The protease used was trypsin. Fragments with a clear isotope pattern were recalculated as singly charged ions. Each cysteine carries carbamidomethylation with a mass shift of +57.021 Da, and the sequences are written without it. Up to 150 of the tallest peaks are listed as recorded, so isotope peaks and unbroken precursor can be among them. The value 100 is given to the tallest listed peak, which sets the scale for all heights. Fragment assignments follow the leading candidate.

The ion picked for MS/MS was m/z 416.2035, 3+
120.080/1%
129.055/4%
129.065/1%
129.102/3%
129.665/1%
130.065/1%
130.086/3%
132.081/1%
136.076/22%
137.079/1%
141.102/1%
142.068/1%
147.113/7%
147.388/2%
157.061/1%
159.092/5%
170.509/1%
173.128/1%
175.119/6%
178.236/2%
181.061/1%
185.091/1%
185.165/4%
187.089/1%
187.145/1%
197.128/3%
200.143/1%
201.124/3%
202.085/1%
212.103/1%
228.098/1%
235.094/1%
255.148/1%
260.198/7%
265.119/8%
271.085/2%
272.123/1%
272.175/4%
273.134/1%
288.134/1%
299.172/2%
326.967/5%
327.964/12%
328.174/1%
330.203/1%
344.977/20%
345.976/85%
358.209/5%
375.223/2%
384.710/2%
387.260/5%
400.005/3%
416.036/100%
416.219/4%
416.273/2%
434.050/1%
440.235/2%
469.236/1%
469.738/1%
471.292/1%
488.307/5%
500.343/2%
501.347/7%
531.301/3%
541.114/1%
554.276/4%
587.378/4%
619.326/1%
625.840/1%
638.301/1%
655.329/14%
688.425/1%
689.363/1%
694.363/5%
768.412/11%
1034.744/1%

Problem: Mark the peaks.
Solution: y1 +R at 175.119 | y3 +QH at 440.235 | y4 +N at 554.276 | y5 +T at 655.329 | y6 +L at 768.412 | y6++ at 384.710 | y5-NH3 at 638.301 | y7-NH3++ at 469.236 | a2 at 265.119 | imm Y at 136.076 | imm W at 159.092 | imm Y M+1 at 137.079 | y7-NH3++ M+1 at 469.738

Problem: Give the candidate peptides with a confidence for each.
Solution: YEWLTNQHR
Reliability: very high
Other possibilities: none

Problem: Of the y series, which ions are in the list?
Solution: y1, y3, y4, y5 and y6.

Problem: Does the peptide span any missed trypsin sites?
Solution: No, none.